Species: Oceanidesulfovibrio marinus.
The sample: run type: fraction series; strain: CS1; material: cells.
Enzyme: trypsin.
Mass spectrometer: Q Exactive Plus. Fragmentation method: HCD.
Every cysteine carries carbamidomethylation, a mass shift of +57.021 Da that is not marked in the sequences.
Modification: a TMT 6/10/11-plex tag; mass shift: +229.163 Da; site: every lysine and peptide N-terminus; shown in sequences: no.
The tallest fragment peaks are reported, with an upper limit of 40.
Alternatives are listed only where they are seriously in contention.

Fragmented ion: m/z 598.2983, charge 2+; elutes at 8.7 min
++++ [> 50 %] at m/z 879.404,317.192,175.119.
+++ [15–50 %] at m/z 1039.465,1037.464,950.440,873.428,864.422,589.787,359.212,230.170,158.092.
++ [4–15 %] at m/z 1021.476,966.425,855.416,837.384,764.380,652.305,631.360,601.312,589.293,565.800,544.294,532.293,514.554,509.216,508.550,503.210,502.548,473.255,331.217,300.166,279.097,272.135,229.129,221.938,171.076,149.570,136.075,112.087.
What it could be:
1. ENAGYDAAR, 99%
Modifications: only the fixed ones; Molecular formula: C47[13C]4H79N14[15N]O18; Mass error: -1.0 ppm; Explained intensity: 71%; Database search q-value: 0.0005; Source protein: Transcription elongation factor GreA (greA, A0A6P1ZF52)
Ion assignments: 112.09: Imm-R-NH3, 136.08: Imm-Y, 158.09: y1-NH3, 175.12: y1, 229.13: y2-NH3, 230.17: intact tag, 279.10: internal YD, 300.17: y3-NH3, 317.19: y3, 331.22: a1, 359.21: b1, 473.26: b2, 544.29: b3, 589.29: parent-H2O²⁺, 589.79: parent-NH3²⁺, 601.31: b4, 652.31: y6, 764.38: b5, 837.38: y8, 879.40: b6, 950.44: b7, 1021.48: b8